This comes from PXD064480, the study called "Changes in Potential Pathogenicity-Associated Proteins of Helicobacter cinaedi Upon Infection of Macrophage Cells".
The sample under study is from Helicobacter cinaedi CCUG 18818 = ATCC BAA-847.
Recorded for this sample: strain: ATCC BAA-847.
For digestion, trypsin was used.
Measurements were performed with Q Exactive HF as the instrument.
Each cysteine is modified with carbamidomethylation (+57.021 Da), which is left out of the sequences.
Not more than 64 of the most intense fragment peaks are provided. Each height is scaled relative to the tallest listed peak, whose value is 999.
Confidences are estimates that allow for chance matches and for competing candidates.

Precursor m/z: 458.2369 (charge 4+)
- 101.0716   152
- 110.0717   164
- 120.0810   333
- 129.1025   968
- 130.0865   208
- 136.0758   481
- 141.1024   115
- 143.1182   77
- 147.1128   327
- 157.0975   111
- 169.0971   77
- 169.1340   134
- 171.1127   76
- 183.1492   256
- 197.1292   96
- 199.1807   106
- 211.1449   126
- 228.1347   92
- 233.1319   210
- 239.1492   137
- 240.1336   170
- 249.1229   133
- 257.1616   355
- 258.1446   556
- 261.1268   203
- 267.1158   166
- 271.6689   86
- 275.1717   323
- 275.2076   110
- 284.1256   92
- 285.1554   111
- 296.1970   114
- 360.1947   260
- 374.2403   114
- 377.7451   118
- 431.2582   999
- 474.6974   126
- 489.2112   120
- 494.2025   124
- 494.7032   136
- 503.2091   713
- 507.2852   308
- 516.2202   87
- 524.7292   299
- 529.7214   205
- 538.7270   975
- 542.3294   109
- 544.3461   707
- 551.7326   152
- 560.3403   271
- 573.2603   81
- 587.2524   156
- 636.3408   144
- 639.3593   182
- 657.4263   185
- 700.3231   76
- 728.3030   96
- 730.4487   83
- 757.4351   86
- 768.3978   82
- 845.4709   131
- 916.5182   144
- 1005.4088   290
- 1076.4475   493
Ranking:
  KMDHSEYGGAPLLGVQK (99%)
Mods: none
Formula: C80H128N22O25S
Theoretical neutral mass: 1828.9142 Da
Error: +2.4 ppm
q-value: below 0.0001
Source protein: Phosphate acyltransferase (plsX, A0AAI8QHS0)
Protein positions: 271-287
Observed mass: 1828.918 Da
Residues the ladder does not order: K1-E6, Y7-G8
Fragment annotation:
m/z 101.0716: imm(Q)
m/z 110.0717: imm(H)
m/z 129.1025: y1-18
m/z 130.0865: y1-17
m/z 136.0758: imm(Y)
m/z 141.1024: int. AP-28
m/z 143.1182: int. LG-28
m/z 147.1128: y1
m/z 157.0975: int. GV
m/z 169.0971: int. AP
m/z 171.1127: int. LG
m/z 183.1492: int. PL-28
m/z 211.1449: int. PL
m/z 228.1347: int. VQ
m/z 257.1616: y2-18
m/z 258.1446: y2-17
m/z 275.1717: y2
m/z 285.1554: int. GVQ
m/z 374.2403: y3
m/z 377.7451: y7^2
m/z 431.2582: y4
m/z 474.6974: b8^2
m/z 494.2025: b9-18^2
m/z 494.7032: b9-18^2 isotope
m/z 503.2091: b9^2
m/z 529.7214: b10-18^2
m/z 538.7270: b10^2
m/z 544.3461: y5
m/z 587.2524: b11^2
m/z 657.4263: y6
m/z 728.3030: b6
m/z 1005.4088: b9
m/z 1076.4475: b10
Looks chimeric with: M[Oxidation]LVPADGIEGVKK, 3+, precursor 458.26. Ions: b2 261.1268, y2 275.2076, b3 360.1947, y5 560.3403, y7 730.4487, y8 845.4709